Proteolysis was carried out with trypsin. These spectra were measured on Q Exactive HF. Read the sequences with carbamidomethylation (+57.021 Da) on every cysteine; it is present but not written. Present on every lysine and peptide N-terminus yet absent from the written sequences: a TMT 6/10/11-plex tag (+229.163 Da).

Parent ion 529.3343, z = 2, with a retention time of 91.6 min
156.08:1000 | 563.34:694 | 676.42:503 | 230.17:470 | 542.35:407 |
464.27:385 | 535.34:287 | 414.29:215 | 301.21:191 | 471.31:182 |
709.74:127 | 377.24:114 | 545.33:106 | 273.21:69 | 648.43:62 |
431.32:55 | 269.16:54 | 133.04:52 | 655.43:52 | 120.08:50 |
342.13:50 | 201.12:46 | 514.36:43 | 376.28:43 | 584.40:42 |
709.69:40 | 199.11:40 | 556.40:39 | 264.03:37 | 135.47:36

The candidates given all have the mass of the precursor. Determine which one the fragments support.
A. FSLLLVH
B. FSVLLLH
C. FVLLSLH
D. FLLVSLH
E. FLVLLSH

B.

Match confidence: 98%
Fragment annotation:
y1 156.08
b3 563.34
b4 676.42
intact tag 230.17
b2 464.27
a3 535.34
b1 377.24
b3-H2O 545.33
a4 648.43
y2 269.16
imm F 120.08